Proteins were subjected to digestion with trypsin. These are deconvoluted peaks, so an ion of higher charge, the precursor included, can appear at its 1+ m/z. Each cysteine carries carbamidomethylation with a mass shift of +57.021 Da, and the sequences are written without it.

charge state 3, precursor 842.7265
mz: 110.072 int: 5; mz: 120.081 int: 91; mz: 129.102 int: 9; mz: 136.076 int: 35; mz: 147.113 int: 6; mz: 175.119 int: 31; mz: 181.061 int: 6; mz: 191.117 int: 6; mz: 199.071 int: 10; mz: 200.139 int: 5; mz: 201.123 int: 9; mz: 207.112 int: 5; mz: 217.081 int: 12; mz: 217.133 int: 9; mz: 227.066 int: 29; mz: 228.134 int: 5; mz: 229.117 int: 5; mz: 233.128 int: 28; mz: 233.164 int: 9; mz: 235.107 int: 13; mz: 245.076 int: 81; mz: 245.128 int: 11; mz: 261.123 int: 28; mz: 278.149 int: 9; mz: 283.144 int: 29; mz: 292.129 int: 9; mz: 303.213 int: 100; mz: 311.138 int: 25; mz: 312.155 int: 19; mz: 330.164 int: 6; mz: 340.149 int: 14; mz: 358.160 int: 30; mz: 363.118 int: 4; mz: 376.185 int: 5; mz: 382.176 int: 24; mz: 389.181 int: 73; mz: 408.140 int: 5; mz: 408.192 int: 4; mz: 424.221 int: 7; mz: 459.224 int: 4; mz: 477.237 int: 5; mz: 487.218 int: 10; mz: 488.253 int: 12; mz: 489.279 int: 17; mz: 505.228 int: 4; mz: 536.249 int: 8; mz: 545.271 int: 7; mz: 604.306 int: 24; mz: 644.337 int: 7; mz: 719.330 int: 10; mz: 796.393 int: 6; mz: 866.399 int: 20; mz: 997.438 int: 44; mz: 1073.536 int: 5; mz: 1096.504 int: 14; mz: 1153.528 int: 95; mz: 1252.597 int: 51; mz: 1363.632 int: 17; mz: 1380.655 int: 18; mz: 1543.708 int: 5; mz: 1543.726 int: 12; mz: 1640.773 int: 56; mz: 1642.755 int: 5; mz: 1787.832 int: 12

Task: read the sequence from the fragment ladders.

Neutral mass 2525.158 Da (precursor m/z 842.7265, 3+).

y fragments, read from the C-terminus, starting with one water and one proton (19.018):
y1 175.119: +156.101 = R
y2 303.213: +128.094 = K
y(n) 489.279: +186.066 = tentatively W, or A + D, or E + G, order unknown
y(n) 604.306: +115.027 = D
y(n) 719.330: +115.024 = D
y(n) 866.399: +147.069 = F
y(n) 997.438: +131.039 = M
y(n) 1096.504: +99.066 = V
y(n) 1153.528: +57.024 = G
y(n) 1252.597: +99.069 = V
y(n) 1380.655: +128.058 = Q
y(n) 1543.726: +163.071 = Y
y(n) 1640.773: +97.047 = P
y(n) 1787.832: +147.059 = F
Gap between the last y ion and the whole peptide (MH+): 738.33 = residues not identified by this step

Reading from the N-terminal end, the b series starts at a proton (1.007):
b2 245.076: +244.069 = tentatively D + E, or M(+15.99) + P, order unknown
b3 358.160: +113.084 = L/I
b4 505.228: +147.068 = F

Joining the ladders at b 505.228 and y 1787.832: 234.11 = tentatively A + Y, or F + S, or H + P, order unknown

Putting the steps together: <244.069>LF<234.11>FPYQVGVMFDD<186.066>KR. This is not a full sequence. I and L are not distinguished.

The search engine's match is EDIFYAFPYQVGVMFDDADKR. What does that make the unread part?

244.069: ED, 244.070 by calculation
234.11: YA, 234.100 by calculation
186.066: AD, 186.064 by calculation
Calculated mass 2525.157 Da; observed 2525.158 Da.

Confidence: confident, 99%
Peak labels: {"imm. F": 120.081, "imm. Y": 136.076, "y1": 175.119, "int QV-CO": 200.139, "int DI-CO": 201.123, "int YA-CO": 207.112, "a2": 217.081, "int FP-CO": 217.133, "b2-H2O": 227.066, "int QV": 228.134, "int DI": 229.117, "int PY-CO": 233.128, "int YA": 235.107, "b2": 245.076, "int FP": 245.128, "int PY": 261.123, "int FY-CO": 283.144, "int YQ": 292.129, "y2": 303.213, "int FY": 311.138, "a3": 330.164, "b3-H2O": 340.149, "b3": 358.160, "int DIF": 376.185, "int FYA": 382.176, "int PYQ": 389.181, "int FPY": 408.192, "int IFY": 424.221, "b4-H2O": 487.218, "int PYQV": 488.253, "y4": 489.279, "b4": 505.228, "int FPYQ": 536.249, "int PYQVG": 545.271, "y5": 604.306, "int PYQVGV": 644.337, "y6": 719.330, "y7": 866.399, "y8": 997.438, "y9": 1096.504, "y10": 1153.528, "y11": 1252.597, "y12-NH3": 1363.632, "y12": 1380.655, "y13": 1543.726, "y14": 1640.773, "b14-H2O": 1642.755, "y15": 1787.832}